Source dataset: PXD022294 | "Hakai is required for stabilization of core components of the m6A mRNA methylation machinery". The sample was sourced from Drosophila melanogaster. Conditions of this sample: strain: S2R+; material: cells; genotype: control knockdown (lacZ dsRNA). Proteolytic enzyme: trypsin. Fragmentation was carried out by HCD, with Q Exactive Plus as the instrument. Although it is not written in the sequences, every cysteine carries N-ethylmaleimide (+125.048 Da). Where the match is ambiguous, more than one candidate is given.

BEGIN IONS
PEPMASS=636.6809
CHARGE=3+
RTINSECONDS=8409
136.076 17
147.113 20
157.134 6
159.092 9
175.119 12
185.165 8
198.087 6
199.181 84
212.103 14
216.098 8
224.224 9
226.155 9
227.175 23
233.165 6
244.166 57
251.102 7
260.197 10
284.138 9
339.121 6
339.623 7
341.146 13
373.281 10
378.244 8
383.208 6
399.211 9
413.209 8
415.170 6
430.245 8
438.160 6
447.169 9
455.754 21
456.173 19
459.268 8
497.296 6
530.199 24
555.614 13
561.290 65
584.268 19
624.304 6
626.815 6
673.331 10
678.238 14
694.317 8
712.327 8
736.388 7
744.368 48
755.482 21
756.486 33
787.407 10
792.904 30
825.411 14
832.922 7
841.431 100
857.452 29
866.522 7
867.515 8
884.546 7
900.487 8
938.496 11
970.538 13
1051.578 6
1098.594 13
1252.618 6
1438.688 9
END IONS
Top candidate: LLPNEDKQLIANEWPK
Chance of being right: 0.99
Competing matches: none
Molecular formula: C87H138N22O26
Explained intensity: 60%
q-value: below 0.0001
Source protein: Protein purity of essence (poe, Q9VLT5)
Residues: 1255-1270
Organism: Drosophila melanogaster
Fragment annotation: y1 +K (147.113), y2 +P (244.166), y3 +W (430.245), y5 +NE (673.331), y6 +A (744.368), y7 +I (857.452), y8 +L (970.538), y9 +Q (1098.594), y13^2+ (792.904), y14^2+ +P (841.431), y14^3+ (561.290), b2 +LL (227.175), b8 (938.496), b9 +L (1051.578), y2-H2O (226.155), a2 (199.181), int PN (212.103), int WP (284.138), int PNE (341.146), int PNED (456.173), int PNEDK (584.268), int PNEDKQ (712.327), imm W (159.092)